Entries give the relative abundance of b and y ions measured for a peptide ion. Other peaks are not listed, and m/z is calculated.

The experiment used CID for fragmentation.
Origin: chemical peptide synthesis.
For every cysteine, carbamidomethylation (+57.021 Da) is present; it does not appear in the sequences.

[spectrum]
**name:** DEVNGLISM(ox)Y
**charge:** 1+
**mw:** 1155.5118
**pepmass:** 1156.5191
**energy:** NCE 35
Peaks
mz 329.117; height 2; ann y2
mz 344.145; height 2; ann b3
mz 416.149; height 16; ann y3
mz 458.188; height 1; ann b4
mz 515.210; height 4; ann b5
mz 529.233; height 31; ann y4
mz 628.294; height 35; ann b6
mz 642.317; height 14; ann y5
mz 699.338; height 22; ann y6
mz 741.378; height 100; ann b7
mz 813.381; height 41; ann y7
mz 828.410; height 24; ann b8
mz 912.450; height 27; ann y8
mz 975.445; height 60; ann b9
mz 1041.492; height 2; ann y9

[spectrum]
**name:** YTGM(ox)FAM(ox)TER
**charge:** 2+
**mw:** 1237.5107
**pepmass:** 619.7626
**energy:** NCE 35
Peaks
mz 175.119; height 1; ann y1
mz 265.118; height 21; ann b2
mz 304.162; height 13; ann y2
mz 312.145; height 1; ann y5++
mz 322.140; height 3; ann b3
mz 385.679; height 1; ann y6++
mz 405.209; height 25; ann y3
mz 459.196; height 5; ann y7++
mz 469.175; height 20; ann b4
mz 487.707; height 31; ann y8++
mz 538.231; height 34; ann y9++
mz 552.245; height 33; ann y4
mz 616.244; height 1; ann b5
mz 623.282; height 6; ann y5
mz 687.281; height 6; ann b6
mz 770.350; height 73; ann y6
mz 834.316; height 8; ann b7
mz 917.386; height 16; ann y7
mz 935.364; height 2; ann b8
mz 974.407; height 100; ann y8
mz 1064.406; height 5; ann b9
mz 1075.455; height 6; ann y9

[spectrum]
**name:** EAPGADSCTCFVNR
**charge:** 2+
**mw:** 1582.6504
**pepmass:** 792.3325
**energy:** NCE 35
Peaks
mz 289.162; height 2; ann y2
mz 298.140; height 1; ann b3
mz 355.161; height 1; ann b4
mz 388.230; height 1; ann y3
mz 426.198; height 1; ann b5
mz 522.224; height 1; ann y8++
mz 535.299; height 2; ann y4
mz 541.225; height 1; ann b6
mz 615.255; height 1; ann y10++
mz 628.257; height 1; ann b7
mz 643.766; height 1; ann y11++
mz 692.293; height 100; ann y12++
mz 695.329; height 2; ann y5
mz 727.811; height 1; ann y13++
mz 796.377; height 1; ann y6
mz 889.336; height 1; ann b9
mz 956.408; height 2; ann y7
mz 1043.440; height 4; ann y8
mz 1049.366; height 1; ann b10
mz 1158.467; height 4; ann y9
mz 1196.435; height 1; ann b11
mz 1229.504; height 1; ann y10
mz 1286.525; height 1; ann y11
mz 1295.503; height 1; ann b12
mz 1383.578; height 1; ann y12
mz 1409.546; height 1; ann b13
mz 1454.615; height 1; ann y13

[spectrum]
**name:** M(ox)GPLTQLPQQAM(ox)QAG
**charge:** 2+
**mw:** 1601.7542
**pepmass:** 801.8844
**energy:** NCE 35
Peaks
mz 275.135; height 1; ann y3
mz 302.117; height 1; ann b3
mz 415.201; height 7; ann b4
mz 422.170; height 5; ann y4
mz 493.208; height 4; ann y5
mz 516.249; height 3; ann b5
mz 621.266; height 4; ann y6
mz 644.307; height 12; ann b6
mz 749.325; height 1; ann y7
mz 757.391; height 78; ann b7
mz 846.377; height 100; ann y8
mz 854.444; height 1; ann b8
mz 959.461; height 19; ann y9
mz 982.503; height 7; ann b9
mz 1087.520; height 4; ann y10
mz 1110.561; height 8; ann b10
mz 1181.598; height 9; ann b11
mz 1188.568; height 15; ann y11
mz 1301.652; height 1; ann y12
mz 1328.634; height 5; ann b12
mz 1456.692; height 1; ann b13

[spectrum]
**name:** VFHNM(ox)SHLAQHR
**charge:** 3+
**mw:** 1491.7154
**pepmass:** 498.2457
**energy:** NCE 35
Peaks
mz 175.119; height 5; ann y1
mz 192.605; height 1; ann b3++
mz 247.144; height 8; ann b2
mz 249.627; height 1; ann b4++
mz 256.140; height 1; ann y4++
mz 312.178; height 11; ann y2
mz 312.682; height 11; ann y5++
mz 323.144; height 1; ann b5++
mz 381.212; height 3; ann y6++
mz 384.203; height 13; ann b3
mz 424.728; height 2; ann y7++
mz 435.190; height 21; ann b7++
mz 440.236; height 9; ann y3
mz 491.732; height 12; ann b8++
mz 498.246; height 1; ann y8++
mz 498.246; height 1; ann b4
mz 511.274; height 28; ann y4
mz 527.250; height 5; ann b9++
mz 555.267; height 31; ann y9++
mz 623.797; height 91; ann y10++
mz 624.358; height 100; ann y5
mz 659.809; height 5; ann b11++
mz 697.331; height 14; ann y11++
mz 732.313; height 1; ann b6
mz 761.417; height 1; ann y6
mz 848.449; height 1; ann y7
mz 869.372; height 3; ann b7
mz 995.484; height 1; ann y8
mz 1053.493; height 1; ann b9
mz 1109.527; height 1; ann y9
mz 1181.552; height 1; ann b10

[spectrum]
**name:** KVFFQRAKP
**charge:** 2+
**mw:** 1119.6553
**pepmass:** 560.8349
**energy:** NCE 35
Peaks
mz 228.171; height 2; ann b2
mz 236.156; height 1; ann y4++
mz 244.166; height 2; ann y2
mz 300.185; height 1; ann y5++
mz 315.203; height 1; ann y3
mz 373.719; height 1; ann y6++
mz 375.239; height 3; ann b3
mz 439.256; height 4; ann b7++
mz 447.253; height 5; ann y7++
mz 471.304; height 3; ann y4
mz 496.787; height 10; ann y8++
mz 503.303; height 100; ann b8++
mz 522.307; height 9; ann b4
mz 599.362; height 3; ann y5
mz 650.366; height 1; ann b5
mz 746.431; height 6; ann y6
mz 806.467; height 2; ann b6
mz 877.504; height 13; ann b7
mz 893.499; height 13; ann y7
mz 992.568; height 8; ann y8
mz 1005.599; height 6; ann b8

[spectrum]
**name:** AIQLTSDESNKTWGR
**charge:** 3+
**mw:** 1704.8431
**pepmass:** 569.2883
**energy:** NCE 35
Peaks
mz 175.119; height 1; ann y1
mz 185.128; height 6; ann b2
mz 232.140; height 1; ann y2
mz 313.187; height 10; ann b3
mz 324.185; height 1; ann y5++
mz 381.206; height 1; ann y6++
mz 418.220; height 2; ann y3
mz 424.722; height 1; ann y7++
mz 426.271; height 5; ann b4
mz 489.244; height 2; ann y8++
mz 519.267; height 1; ann y4
mz 527.319; height 5; ann b5
mz 546.757; height 5; ann y9++
mz 590.273; height 21; ann y10++
mz 594.299; height 1; ann b11++
mz 614.351; height 1; ann b6
mz 640.797; height 41; ann y11++
mz 644.823; height 2; ann b12++
mz 647.362; height 1; ann y5
mz 697.339; height 58; ann y12++
mz 729.378; height 1; ann b7
mz 737.862; height 1; ann b13++
mz 761.368; height 100; ann y13++
mz 761.405; height 100; ann y6
mz 766.373; height 1; ann b14++
mz 817.910; height 1; ann y14++
mz 848.437; height 1; ann y7
mz 858.420; height 1; ann b8
mz 945.452; height 1; ann b9
mz 977.480; height 1; ann y8
mz 1059.495; height 1; ann b10
mz 1179.539; height 1; ann y10
mz 1187.590; height 1; ann b11

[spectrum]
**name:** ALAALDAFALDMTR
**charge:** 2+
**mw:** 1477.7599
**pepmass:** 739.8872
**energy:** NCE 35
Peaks
mz 256.166; height 17; ann b3
mz 276.167; height 12; ann y2
mz 327.203; height 26; ann b4
mz 407.207; height 17; ann y3
mz 427.215; height 3; ann y7++
mz 440.287; height 15; ann b5
mz 520.247; height 8; ann y9++
mz 522.234; height 100; ann y4
mz 555.314; height 25; ann b6
mz 576.790; height 20; ann y10++
mz 612.308; height 34; ann y11++
mz 626.351; height 58; ann b7
mz 635.318; height 57; ann y5
mz 647.827; height 20; ann y12++
mz 704.369; height 69; ann y13++
mz 706.355; height 82; ann y6
mz 773.419; height 30; ann b8
mz 844.456; height 47; ann b9
mz 853.424; height 66; ann y7
mz 924.461; height 29; ann y8
mz 957.540; height 64; ann b10
mz 1039.488; height 49; ann y9
mz 1072.567; height 11; ann b11
mz 1152.572; height 23; ann y10
mz 1203.608; height 16; ann b12
mz 1223.609; height 9; ann y11
mz 1294.646; height 8; ann y12
mz 1304.656; height 15; ann b13

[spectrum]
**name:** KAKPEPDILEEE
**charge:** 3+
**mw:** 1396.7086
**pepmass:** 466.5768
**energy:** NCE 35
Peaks
mz 148.060; height 7; ann y1
mz 200.139; height 1; ann b2
mz 213.147; height 1; ann b4++
mz 277.103; height 5; ann y2
mz 326.195; height 1; ann b6++
mz 328.234; height 1; ann b3
mz 383.708; height 1; ann b7++
mz 406.146; height 1; ann y3
mz 425.287; height 1; ann b4
mz 440.250; height 3; ann b8++
mz 496.792; height 12; ann b9++
mz 519.230; height 1; ann y4
mz 554.330; height 1; ann b5
mz 561.314; height 30; ann b10++
mz 599.796; height 1; ann y10++
mz 625.835; height 100; ann b11++
mz 632.314; height 1; ann y5
mz 651.382; height 1; ann b6
mz 747.341; height 1; ann y6
mz 766.409; height 1; ann b7
mz 844.393; height 1; ann y7
mz 879.493; height 1; ann b8
mz 973.436; height 1; ann y8
mz 992.578; height 1; ann b9
mz 1121.620; height 1; ann b10

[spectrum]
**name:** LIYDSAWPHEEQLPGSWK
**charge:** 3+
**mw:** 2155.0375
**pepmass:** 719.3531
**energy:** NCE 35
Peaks
mz 227.175; height 26; ann b2
mz 239.126; height 1; ann y4++
mz 287.653; height 1; ann y5++
mz 333.192; height 1; ann y2
mz 344.195; height 1; ann y6++
mz 390.239; height 7; ann b3
mz 408.224; height 1; ann y7++
mz 420.224; height 8; ann y3
mz 505.266; height 14; ann b4
mz 537.267; height 1; ann y9++
mz 574.298; height 22; ann y5
mz 592.298; height 8; ann b5
mz 605.796; height 28; ann y10++
mz 606.788; height 5; ann b10++
mz 654.323; height 88; ann y11++
mz 663.335; height 21; ann b6
mz 671.309; height 5; ann b11++
mz 687.382; height 10; ann y6
mz 735.338; height 4; ann b12++
mz 747.362; height 79; ann y12++
mz 782.881; height 40; ann y13++
mz 791.880; height 8; ann b13++
mz 815.441; height 2; ann y7
mz 840.407; height 1; ann b14++
mz 849.414; height 23; ann b7
mz 868.918; height 1; ann b15++
mz 883.910; height 100; ann y15++
mz 912.434; height 2; ann b16++
mz 944.484; height 1; ann y8
mz 946.467; height 3; ann b8
mz 1021.984; height 19; ann y17++
mz 1073.526; height 4; ann y9
mz 1083.526; height 1; ann b9
mz 1210.585; height 1; ann y10
mz 1307.638; height 5; ann y11

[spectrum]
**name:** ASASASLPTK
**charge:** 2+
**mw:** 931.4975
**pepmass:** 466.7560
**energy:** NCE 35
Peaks
mz 147.113; height 1; ann y1
mz 159.076; height 9; ann b2
mz 230.114; height 3; ann b3
mz 248.160; height 1; ann y2
mz 273.168; height 1; ann y5++
mz 308.687; height 1; ann y6++
mz 317.146; height 10; ann b4
mz 345.213; height 26; ann y3
mz 352.203; height 7; ann y7++
mz 387.721; height 29; ann y8++
mz 388.183; height 29; ann b5
mz 431.237; height 5; ann y9++
mz 458.297; height 100; ann y4
mz 475.215; height 2; ann b6
mz 545.329; height 42; ann y5
mz 588.299; height 8; ann b7
mz 616.366; height 29; ann y6
mz 685.352; height 2; ann b8
mz 703.398; height 32; ann y7
mz 774.436; height 33; ann y8
mz 786.399; height 2; ann b9
mz 861.468; height 2; ann y9